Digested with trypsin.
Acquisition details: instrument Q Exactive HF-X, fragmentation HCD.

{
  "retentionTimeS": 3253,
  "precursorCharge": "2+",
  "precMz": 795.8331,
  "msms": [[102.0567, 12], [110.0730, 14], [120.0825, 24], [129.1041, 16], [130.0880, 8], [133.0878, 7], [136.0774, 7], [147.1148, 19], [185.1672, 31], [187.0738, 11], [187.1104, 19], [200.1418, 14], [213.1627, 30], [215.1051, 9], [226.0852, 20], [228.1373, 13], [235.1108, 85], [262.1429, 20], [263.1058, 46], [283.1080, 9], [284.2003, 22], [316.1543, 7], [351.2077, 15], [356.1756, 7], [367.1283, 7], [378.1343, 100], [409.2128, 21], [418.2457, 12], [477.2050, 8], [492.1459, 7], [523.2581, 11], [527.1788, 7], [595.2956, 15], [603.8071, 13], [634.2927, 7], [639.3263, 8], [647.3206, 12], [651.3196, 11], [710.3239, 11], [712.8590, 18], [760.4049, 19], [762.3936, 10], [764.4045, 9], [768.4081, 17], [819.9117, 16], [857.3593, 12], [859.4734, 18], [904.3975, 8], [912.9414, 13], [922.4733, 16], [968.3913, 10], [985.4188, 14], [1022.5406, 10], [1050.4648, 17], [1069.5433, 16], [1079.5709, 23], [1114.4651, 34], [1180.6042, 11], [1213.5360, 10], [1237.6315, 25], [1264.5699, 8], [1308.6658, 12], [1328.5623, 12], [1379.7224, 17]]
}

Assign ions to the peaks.
b3	378.1343
a2	235.1108
b2	263.1058
y8	1114.4651
immonium F	120.0825
y3	409.2128
y2	262.1429
internal DV-CO	187.1104
y1	147.1148
y8-CH4SO	1050.4648
y1-H2O	129.1041
y4	595.2956
y7	985.4188
y6	857.3593
y10	1328.5623
immonium E	102.0567
y5	710.3239
y7-NH3	968.3913
y9	1213.5360
internal DV	215.1051
y10-CH4SO	1264.5699
b4	477.2050
y1-NH3	130.0880

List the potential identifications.
DFDVEQM[Oxidation]DWFDK - 99%
Probable second peptide in the scan: IVAAGTGYVLNDGSVR (2+, m/z 796.44): b2 213.1627, b3 284.2003, y4 418.2457, y6 647.3206, y7 760.4049, y8 859.4734, y9 1022.5406, y11 1180.6042, y12 1237.6315, y13 1308.6658